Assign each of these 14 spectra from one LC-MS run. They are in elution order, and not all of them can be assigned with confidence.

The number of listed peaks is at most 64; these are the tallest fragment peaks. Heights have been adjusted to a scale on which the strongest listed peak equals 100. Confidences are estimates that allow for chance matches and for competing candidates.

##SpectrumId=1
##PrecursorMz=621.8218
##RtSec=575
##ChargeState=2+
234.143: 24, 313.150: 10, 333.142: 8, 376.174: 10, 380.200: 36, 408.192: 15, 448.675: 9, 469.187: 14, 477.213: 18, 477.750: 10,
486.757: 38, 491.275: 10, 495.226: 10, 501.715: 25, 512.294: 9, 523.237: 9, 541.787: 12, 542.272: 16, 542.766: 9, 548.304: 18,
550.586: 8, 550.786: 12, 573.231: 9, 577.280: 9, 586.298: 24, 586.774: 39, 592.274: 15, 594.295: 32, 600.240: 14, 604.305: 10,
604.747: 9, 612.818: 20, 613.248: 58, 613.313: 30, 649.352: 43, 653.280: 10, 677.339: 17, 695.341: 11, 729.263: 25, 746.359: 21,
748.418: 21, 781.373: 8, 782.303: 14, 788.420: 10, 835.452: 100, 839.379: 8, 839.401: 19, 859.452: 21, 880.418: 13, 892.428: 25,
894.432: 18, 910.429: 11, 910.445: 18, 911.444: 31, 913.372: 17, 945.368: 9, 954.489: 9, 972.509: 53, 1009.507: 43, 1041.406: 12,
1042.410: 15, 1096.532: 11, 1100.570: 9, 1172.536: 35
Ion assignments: 234.143 [y2] | 491.275 [y5] | 548.304 [y6] | 649.352 [y7] | 748.418 [y8] | 835.452 [y9] | 972.509 [y10] | 486.757 [y10++] | 1100.570 [y11] | 550.786 [y11++] | 586.298 [y12++] | 408.192 [b4] | 495.226 [b5] | 594.295 [b6] | 695.341 [b7] | 839.401 [b9] | 910.445 [b10] | 1009.507 [b11] | 1096.532 [b12] | 954.489 [y10-H2O] | 477.750 [y10-H2O++] | 541.787 [y11-H2O++] | 542.272 [y11-NH3++] | 477.213 [b5-H2O] | 577.280 [b6-NH3] | 677.339 [b7-H2O] | 892.428 [b10-H2O] | 380.200 [a4] | 612.818 [prec-H2O++] | 613.313 [prec-NH3++]
What it could be: {"AAQHSVTGSAVSK": "99%"}
Calculated mass: 1241.6364 Da
Species: Homo sapiens
Neutral mass: 1241.629 Da

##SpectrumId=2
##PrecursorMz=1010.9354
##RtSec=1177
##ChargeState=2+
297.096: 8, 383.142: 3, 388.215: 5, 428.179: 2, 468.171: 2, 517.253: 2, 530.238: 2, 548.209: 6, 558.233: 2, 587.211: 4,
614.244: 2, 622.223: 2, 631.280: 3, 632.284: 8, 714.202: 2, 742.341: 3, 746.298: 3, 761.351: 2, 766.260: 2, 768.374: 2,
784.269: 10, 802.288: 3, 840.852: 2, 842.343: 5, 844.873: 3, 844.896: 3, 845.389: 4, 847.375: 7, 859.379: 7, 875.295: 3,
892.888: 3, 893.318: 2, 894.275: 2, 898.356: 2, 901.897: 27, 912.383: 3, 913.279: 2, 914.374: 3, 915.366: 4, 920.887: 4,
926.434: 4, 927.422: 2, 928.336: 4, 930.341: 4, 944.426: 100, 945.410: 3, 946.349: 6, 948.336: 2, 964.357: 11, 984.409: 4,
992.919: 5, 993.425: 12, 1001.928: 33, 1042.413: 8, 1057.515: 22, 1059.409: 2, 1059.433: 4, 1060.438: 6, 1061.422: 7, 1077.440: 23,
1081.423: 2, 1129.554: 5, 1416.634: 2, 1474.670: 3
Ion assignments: 388.215 [y4] | 517.253 [y5] | 632.284 [y6] | 847.375 [y8] | 944.426 [y9] | 1057.515 [y10] | 1416.634 [y13] | 844.873 [y16++] | 901.897 [y17++] | 548.209 [b4] | 893.318 [b7] | 964.357 [b8] | 1077.440 [b9] | 742.341 [y7-H2O] | 926.434 [y9-H2O] | 892.888 [y17-H2O++] | 587.211 [b5-H2O] | 875.295 [b7-H2O] | 946.349 [b8-H2O] | 1059.433 [b9-H2O] | 1001.928 [prec-H2O++]
What it could be: {"W[+31.9898]NNTGC[+57.0215]QALPSQDEGPSK": "90%"}
Calculated mass: 2019.8592 Da
Species: Homo sapiens
Neutral mass: 2019.856 Da

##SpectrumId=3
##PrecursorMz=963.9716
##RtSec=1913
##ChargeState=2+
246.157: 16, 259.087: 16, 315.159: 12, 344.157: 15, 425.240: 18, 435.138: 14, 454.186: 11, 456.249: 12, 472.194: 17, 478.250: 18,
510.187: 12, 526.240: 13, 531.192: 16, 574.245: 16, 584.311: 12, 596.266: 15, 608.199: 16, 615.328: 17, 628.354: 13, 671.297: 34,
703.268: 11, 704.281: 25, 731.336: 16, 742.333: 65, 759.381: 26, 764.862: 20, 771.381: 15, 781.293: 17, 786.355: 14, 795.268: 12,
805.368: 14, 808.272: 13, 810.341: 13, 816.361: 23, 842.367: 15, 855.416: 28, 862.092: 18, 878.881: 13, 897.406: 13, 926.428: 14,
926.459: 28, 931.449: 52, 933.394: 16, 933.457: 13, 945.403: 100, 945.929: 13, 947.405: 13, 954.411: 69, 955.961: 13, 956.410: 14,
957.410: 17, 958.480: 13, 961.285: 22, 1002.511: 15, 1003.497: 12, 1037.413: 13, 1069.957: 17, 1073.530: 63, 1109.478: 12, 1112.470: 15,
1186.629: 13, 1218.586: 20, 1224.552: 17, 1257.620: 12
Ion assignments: -
What it could be: no reliable match
Neutral mass: 1925.929 Da

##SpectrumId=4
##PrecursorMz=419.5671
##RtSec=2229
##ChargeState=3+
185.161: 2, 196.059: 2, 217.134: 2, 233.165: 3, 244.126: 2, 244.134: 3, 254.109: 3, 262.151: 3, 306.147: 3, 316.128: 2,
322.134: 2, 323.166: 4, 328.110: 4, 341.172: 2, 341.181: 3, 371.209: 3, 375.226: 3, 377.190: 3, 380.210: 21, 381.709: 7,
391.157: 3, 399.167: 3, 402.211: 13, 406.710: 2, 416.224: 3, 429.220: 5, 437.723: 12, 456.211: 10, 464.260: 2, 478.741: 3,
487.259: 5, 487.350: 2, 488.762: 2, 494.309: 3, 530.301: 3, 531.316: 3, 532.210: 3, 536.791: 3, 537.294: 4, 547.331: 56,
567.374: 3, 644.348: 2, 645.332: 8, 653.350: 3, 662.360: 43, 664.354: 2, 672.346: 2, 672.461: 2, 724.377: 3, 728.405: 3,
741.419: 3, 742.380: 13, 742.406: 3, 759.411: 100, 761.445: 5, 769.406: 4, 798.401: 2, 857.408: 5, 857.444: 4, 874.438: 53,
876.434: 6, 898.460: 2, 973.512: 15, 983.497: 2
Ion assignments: 547.331 [y4] | 662.360 [y5] | 759.411 [y6] | 380.210 [y6++] | 874.438 [y7] | 437.723 [y7++] | 973.512 [y8] | 487.259 [y8++] | 536.791 [y9++] | 402.211 [y3-NH3] | 644.348 [y5-H2O] | 645.332 [y5-NH3] | 742.380 [y6-NH3] | 371.209 [y6-H2O++] | 857.408 [y7-NH3] | 478.741 [y8-NH3++] | 244.126 [DK internal] | 341.181 [PDK internal] | 537.294 [y9++ 13C]
What it could be: {"ALVVDPDKPFR": "99%"}
Calculated mass: 1255.6925 Da
Species: Homo sapiens
Neutral mass: 1255.679 Da

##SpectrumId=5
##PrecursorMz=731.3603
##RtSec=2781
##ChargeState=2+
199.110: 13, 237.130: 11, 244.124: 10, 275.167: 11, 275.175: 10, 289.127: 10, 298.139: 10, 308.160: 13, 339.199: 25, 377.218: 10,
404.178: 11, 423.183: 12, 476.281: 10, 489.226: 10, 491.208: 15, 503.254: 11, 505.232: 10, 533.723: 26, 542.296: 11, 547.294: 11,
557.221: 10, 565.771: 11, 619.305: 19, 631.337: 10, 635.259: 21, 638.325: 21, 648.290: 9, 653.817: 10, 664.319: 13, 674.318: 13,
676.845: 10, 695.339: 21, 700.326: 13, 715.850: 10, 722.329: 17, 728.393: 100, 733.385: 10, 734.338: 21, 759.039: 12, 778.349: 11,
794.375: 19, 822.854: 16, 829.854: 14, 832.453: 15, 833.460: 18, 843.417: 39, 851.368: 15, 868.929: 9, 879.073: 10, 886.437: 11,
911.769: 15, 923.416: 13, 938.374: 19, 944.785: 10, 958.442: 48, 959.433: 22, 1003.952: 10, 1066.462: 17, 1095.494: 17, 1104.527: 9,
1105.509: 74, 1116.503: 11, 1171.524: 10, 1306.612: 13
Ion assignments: 631.337 [y5] | 728.393 [y6] | 843.417 [y7] | 958.442 [y8] | 1105.509 [y9] | 619.305 [b6] | 734.338 [b7] | 339.199 [b4-H2O] | 491.208 [LFDD internal]
What it could be: {"VGSLFDDPENLQK": "99%"}
Calculated mass: 1460.7147 Da
Species: Homo sapiens
Neutral mass: 1460.706 Da

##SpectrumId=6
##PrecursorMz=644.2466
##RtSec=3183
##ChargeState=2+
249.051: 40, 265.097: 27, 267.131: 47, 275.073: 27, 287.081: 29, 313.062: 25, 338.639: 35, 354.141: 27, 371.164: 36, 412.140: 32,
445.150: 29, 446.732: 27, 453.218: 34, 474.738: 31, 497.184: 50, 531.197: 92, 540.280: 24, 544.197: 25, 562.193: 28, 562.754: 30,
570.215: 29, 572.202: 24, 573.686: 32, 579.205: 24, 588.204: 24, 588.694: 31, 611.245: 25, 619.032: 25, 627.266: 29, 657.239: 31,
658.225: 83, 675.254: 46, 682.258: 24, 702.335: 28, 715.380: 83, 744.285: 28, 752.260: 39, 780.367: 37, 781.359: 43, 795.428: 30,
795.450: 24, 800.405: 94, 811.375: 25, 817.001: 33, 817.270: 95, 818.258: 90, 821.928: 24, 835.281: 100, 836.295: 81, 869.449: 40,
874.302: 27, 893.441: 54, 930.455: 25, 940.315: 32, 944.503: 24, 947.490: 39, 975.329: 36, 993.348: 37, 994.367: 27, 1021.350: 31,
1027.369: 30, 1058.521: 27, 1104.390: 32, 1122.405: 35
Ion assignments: 267.131 [y2] | 453.218 [y3] | 371.164 [b4] | 531.197 [b5] | 675.254 [b7] | 835.281 [b8] | 1021.350 [b9] | 1122.405 [b10] | 682.258 [y5-H2O] | 1027.369 [y9-H2O] | 354.141 [b4-NH3] | 570.215 [b6-H2O] | 657.239 [b7-H2O] | 658.225 [b7-NH3] | 817.270 [b8-H2O] | 818.258 [b8-NH3] | 1104.390 [b10-H2O]
What it could be: {"NQGAC[+57.0215]GSC[+57.0215]WTF": "99%"}
Calculated mass: 1286.4808 Da
Species: Homo sapiens
Neutral mass: 1286.479 Da

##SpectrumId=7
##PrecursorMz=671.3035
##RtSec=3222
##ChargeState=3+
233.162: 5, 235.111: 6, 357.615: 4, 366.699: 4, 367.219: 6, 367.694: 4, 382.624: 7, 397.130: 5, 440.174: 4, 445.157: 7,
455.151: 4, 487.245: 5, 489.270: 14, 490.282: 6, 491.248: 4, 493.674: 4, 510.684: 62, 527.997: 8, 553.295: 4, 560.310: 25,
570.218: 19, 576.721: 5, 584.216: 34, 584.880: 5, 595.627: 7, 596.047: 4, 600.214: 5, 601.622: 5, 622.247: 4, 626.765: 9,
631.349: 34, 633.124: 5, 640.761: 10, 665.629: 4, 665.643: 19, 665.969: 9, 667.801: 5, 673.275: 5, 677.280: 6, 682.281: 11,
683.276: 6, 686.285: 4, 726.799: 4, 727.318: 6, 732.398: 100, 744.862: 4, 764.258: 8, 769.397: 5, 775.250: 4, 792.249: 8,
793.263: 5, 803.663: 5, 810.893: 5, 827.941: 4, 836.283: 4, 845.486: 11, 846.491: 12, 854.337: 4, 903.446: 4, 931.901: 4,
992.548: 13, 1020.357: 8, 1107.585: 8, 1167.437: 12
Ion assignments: 489.270 [y4] | 560.310 [y5] | 631.349 [y6] | 732.398 [y7] | 366.699 [y7++] | 845.486 [y8] | 992.548 [y9] | 1107.585 [y10] | 792.249 [b7] | 1020.357 [b9] | 510.684 [b9++] | 1167.437 [b10] | 584.216 [b10++] | 640.761 [b11++] | 726.799 [b13++] | 682.281 [b12-H2O++] | 854.337 [b16-NH3++] | 764.258 [a7] | 665.629 [prec-NH3+++] | 846.491 [y8 13C]
What it could be: {"DDDHN[+0.9840]GHIDFITAASNLR": "80%"}
Neutral mass: 2010.889 Da

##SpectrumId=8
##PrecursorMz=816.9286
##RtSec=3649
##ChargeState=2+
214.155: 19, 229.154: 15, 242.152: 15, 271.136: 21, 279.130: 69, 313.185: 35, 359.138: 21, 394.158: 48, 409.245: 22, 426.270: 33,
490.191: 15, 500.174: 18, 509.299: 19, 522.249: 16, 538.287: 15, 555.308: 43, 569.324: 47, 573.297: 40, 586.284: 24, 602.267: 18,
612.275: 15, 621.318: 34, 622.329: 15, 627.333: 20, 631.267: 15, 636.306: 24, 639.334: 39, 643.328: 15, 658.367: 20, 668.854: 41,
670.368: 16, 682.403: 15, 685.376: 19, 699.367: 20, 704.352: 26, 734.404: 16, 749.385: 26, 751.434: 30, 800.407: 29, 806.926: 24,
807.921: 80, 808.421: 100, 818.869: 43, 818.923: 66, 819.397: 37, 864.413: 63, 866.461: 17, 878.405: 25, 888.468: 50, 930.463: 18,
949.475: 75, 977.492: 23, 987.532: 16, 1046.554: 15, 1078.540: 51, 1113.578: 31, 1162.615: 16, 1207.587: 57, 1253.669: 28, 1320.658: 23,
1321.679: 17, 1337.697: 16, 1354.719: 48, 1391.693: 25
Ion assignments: 279.130 [y2] | 394.158 [y3] | 522.249 [y4] | 636.306 [y5] | 749.385 [y6] | 864.413 [y7] | 977.492 [y8] | 1078.540 [y9] | 1207.587 [y10] | 1320.658 [y11] | 1391.693 [y12] | 242.152 [b2] | 313.185 [b3] | 426.270 [b4] | 555.308 [b5] | 1354.719 [b12] | 409.245 [b4-NH3] | 538.287 [b5-NH3] | 639.334 [b6-NH3] | 751.434 [b7-H2O] | 866.461 [b8-H2O] | 1337.697 [b12-NH3] | 668.854 [b12-H2O++] | 214.155 [a2] | 807.921 [prec-H2O++] | 808.421 [prec-NH3++]
What it could be: {"QLALETIDINKDPY": "99%"}
Calculated mass: 1631.8407 Da
Species: Homo sapiens
Neutral mass: 1631.843 Da

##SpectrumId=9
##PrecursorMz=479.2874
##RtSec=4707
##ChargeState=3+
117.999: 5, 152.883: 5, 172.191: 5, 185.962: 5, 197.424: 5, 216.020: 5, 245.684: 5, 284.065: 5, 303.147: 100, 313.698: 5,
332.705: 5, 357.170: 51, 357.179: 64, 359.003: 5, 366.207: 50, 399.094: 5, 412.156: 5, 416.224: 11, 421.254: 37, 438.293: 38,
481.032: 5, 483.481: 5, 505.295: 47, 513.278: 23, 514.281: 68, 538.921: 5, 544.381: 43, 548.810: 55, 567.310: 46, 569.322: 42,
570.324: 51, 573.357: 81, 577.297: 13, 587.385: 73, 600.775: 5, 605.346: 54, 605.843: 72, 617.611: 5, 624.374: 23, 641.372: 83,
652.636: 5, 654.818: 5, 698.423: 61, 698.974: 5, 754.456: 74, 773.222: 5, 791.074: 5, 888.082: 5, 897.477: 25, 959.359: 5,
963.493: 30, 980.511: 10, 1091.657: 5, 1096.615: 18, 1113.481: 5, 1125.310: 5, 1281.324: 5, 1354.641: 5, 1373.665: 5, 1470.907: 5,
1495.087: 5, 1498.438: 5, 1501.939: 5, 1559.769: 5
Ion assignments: 303.147 [y2] | 416.224 [y3] | 513.278 [y4] | 641.372 [y5] | 754.456 [y6] | 1096.615 [y9] | 548.810 [y9++] | 366.207 [y9+++] | 605.346 [y10++] | 605.843 [y10++ 13C]
What it could be: {"ILLENVLKPLHF": "99%"}
Calculated mass: 1434.8599 Da
Species: Homo sapiens
Neutral mass: 1434.840 Da

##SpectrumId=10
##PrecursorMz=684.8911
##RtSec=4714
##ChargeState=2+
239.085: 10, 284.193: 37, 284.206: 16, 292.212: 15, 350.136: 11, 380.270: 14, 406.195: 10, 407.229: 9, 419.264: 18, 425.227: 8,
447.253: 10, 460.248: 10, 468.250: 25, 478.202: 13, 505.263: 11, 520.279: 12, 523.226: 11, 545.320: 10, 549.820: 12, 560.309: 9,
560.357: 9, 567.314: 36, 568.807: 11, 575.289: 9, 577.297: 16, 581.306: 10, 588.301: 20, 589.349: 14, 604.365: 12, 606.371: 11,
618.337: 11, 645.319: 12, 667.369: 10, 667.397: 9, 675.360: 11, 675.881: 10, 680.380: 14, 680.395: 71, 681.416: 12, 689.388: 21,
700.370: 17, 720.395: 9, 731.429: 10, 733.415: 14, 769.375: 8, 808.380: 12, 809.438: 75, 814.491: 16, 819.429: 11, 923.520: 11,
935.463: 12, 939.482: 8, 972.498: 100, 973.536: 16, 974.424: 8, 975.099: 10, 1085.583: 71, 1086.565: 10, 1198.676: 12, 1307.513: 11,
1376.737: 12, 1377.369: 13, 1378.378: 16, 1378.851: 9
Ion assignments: 468.250 [y4] | 567.314 [y5] | 680.395 [y6] | 809.438 [y7] | 972.498 [y8] | 1085.583 [y9] | 1198.676 [y10] | 284.193 [b3] | 689.388 [b6] | 675.881 [prec-H2O++] | 406.195 [LYE internal] | 505.263 [YEIV internal]
What it could be: {"GILLYEIVTYGK": "99%"}
Calculated mass: 1367.7701 Da
Species: Homo sapiens
Neutral mass: 1367.768 Da

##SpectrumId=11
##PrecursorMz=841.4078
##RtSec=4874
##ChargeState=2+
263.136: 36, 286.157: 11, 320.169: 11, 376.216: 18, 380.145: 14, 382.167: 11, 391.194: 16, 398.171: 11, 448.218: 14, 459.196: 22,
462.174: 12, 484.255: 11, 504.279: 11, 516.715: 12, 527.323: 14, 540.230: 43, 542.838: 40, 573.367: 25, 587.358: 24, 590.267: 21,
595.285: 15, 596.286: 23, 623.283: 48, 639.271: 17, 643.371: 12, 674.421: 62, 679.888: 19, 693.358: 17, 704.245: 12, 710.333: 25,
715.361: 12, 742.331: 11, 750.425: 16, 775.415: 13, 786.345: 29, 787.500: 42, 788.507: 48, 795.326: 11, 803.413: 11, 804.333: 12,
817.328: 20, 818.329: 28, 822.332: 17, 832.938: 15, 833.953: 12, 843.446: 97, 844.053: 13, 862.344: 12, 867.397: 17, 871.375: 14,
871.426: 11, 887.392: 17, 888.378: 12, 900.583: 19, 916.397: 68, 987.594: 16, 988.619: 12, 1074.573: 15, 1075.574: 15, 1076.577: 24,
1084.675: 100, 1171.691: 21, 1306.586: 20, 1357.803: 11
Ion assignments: 263.136 [y2] | 376.216 [y3] | 504.279 [y4] | 704.245 [b5] | 817.328 [b6] | 916.397 [b7] | 540.230 [b8++] | 1306.586 [b10] | 710.333 [b11++]
What it could be: {"HNYEC[+57.0215]LVYVQLPF": "99%"}
Calculated mass: 1680.7970 Da
Species: Homo sapiens
Neutral mass: 1680.801 Da

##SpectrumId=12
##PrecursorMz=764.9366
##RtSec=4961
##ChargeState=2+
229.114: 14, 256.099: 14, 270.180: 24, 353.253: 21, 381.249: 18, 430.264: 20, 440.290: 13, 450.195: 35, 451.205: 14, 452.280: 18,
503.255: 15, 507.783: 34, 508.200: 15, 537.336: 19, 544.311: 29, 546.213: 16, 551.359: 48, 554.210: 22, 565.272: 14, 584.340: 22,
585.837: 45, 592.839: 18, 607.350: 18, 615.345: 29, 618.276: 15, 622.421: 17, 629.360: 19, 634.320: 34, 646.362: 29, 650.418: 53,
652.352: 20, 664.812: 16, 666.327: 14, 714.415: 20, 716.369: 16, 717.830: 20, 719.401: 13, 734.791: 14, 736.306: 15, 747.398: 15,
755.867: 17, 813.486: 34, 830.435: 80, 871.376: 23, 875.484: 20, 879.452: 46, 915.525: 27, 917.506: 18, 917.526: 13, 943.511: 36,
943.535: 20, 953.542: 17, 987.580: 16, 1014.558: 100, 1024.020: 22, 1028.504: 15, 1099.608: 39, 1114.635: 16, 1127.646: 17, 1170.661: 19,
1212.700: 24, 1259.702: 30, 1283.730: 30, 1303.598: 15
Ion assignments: 430.264 [y4] | 615.345 [y6] | 879.452 [y8] | 1259.702 [y12] | 270.180 [b3] | 537.336 [b6] | 650.418 [b7] | 813.486 [b8] | 1099.608 [b11] | 1212.700 [b12] | 1283.730 [b13] | 229.114 [y2-NH3] | 953.542 [b10-H2O] | 622.421 [a7] | 381.249 [PLGL internal] | 450.195 [YTGQ internal] | 544.311 [PLGLY internal]
What it could be: {"AVVPLGLYTGQLALN": "99%"}
Calculated mass: 1527.8661 Da
Species: Homo sapiens
Neutral mass: 1527.859 Da

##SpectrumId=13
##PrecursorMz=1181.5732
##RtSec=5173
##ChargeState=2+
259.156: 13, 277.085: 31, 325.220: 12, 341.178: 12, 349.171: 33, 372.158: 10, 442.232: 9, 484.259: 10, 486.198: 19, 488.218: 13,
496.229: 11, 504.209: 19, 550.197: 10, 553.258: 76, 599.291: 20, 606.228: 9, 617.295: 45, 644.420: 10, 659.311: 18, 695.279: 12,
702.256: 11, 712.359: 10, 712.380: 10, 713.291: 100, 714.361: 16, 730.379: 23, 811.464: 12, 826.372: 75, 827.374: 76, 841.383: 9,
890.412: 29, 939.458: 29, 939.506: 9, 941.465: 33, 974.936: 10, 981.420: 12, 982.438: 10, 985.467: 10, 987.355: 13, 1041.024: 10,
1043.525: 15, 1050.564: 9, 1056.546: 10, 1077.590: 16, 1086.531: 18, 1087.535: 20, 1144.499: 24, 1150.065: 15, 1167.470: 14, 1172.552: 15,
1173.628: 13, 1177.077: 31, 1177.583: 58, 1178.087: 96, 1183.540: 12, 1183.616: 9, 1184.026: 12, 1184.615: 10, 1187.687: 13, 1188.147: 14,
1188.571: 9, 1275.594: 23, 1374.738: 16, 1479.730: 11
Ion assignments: 349.171 [y3] | 553.258 [y5] | 713.291 [y6] | 826.372 [y7] | 939.458 [y8] | 1086.531 [y9] | 277.085 [b2] | 504.209 [b4] | 617.295 [b5] | 730.379 [b6] | 890.412 [b7] | 1275.594 [b11] | 695.279 [y6-H2O] | 372.158 [b3-H2O] | 486.198 [b4-H2O] | 599.291 [b5-H2O] | 1144.499 [b10-H2O] | 1172.552 [prec-NH3++] | 827.374 [y7 13C] | 1087.535 [y9 13C]
What it could be: {"EM[+15.9949]LNLLC[+57.0215]SNALFIIC[+57.0215]GFDSK with an M+1 precursor": "98%"}
Calculated mass: 2360.1215 Da
Species: Homo sapiens
Neutral mass: 2361.132 Da (M+1 peak)

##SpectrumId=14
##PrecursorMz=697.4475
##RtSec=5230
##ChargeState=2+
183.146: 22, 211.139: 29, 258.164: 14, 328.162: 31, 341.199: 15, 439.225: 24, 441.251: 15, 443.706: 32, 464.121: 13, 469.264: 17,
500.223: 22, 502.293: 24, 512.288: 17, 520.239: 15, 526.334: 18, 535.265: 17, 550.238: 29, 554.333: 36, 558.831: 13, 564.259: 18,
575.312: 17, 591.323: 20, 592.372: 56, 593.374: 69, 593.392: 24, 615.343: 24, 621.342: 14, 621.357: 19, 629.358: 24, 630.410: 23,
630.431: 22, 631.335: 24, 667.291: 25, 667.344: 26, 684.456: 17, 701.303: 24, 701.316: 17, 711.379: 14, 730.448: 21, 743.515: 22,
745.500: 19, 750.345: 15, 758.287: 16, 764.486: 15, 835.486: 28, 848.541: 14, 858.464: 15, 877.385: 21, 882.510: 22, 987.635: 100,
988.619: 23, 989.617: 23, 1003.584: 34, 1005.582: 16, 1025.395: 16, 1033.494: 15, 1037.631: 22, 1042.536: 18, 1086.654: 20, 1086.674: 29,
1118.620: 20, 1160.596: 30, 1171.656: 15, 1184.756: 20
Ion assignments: 630.410 [y6] | 743.515 [y7] | 987.635 [y9] | 1086.674 [y10] | 592.372 [y11++] | 764.486 [b7] | 1003.584 [b10-H2O] | 183.146 [a2] | 441.251 [IPVM internal] | 554.333 [PVMLL internal]
What it could be: {"PIPVMLLGVTLLK": "35%"}
Neutral mass: 1392.880 Da

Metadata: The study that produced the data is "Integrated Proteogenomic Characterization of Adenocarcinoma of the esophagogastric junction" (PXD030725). In terms of species, the sample is from Homo sapiens. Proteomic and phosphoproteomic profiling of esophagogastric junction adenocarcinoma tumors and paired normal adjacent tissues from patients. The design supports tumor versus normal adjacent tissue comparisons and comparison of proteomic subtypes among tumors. Tissue ground under liquid nitrogen, lysed, TCA precipitated, trypsin digested; phosphopeptides enriched by IMAC; nanoElute reversed-phase gradient, timsTOF Pro in PASEF mode. The sample: material: esophagogastric junction tissue. Enzyme used for proteolysis: trypsin.